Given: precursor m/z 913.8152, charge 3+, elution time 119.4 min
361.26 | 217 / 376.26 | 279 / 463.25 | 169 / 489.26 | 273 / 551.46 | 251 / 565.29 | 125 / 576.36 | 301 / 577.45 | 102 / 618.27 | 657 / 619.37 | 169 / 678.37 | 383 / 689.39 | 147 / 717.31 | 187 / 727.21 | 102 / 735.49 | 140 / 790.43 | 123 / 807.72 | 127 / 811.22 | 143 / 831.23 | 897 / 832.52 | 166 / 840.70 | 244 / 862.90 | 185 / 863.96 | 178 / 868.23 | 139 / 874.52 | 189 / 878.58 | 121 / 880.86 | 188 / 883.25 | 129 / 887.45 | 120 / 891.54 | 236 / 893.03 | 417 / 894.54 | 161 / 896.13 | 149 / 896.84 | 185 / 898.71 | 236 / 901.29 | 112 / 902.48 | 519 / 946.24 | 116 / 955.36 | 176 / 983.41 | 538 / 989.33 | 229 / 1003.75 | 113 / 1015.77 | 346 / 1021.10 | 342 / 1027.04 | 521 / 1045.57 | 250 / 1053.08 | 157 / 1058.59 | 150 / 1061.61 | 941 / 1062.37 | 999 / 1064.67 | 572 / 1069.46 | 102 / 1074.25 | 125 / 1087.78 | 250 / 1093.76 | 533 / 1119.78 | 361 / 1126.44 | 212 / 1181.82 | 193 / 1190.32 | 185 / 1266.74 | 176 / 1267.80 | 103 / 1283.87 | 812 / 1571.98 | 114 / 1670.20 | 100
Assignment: [TMT6plex]-ATYIGPSTVFGSSGK[Acetyl]LANVEQWR, probability 0.99
Mods: a TMT 6/10/11-plex tag on the N-terminus and acetylation on K15
Precursor error: +0.3 ppm
Explained intensity: 38%
Ions assigned:
361.26 → y2 +WR
489.26 → y3 +Q
618.27 → y4 +E
717.31 → y5 +V
831.23 → y6 +N
902.48 → y7 +A
811.22 → y14^2+
565.29 → b3 +[TMT6plex]-ATY
678.37 → b4 +I
735.49 → b5 +G
832.52 → b6 +P
1119.78 → b9 +STV
1266.74 → b10 +F
862.90 → b15^2+
955.36 → b17^2+ +LA
1061.61 → b19^2+ +NV
1126.44 → b20^2+ +E
1190.32 → b21^2+ +Q
891.54 → a7
946.24 → b17-H2O^2+ or y17-NH3^2+
619.37 → y4 iso1
1267.80 → b10 iso1

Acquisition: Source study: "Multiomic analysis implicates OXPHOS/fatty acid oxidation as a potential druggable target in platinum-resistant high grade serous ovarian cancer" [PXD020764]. Taxon: Homo sapiens. Paired high grade serous ovarian cancer cell lines taken from three patients before and after acquiring platinum resistance were treated with carboplatin (8 and 24 hours) or vehicle, in biological triplicate, and profiled by multiomics to find pathways linked to resistance. These runs are the acetylome of the cell lines, multiplexed as six TMT-10plex groups, each with a pooled bridge channel. Sample details: material: cells; health: high grade serous ovarian cancer; extract: acetyl-lysine peptide enrichment (acetylome); multiplexed conditions: cell line pairs (platinum-sensitive and resistant), carboplatin 8 h, 24 h or vehicle, plus bridge channel. The enzyme used for digestion was trypsin. Setup: Orbitrap Fusion, CID. Low-resolution MS/MS; allow 0.5 m/z on fragment masses.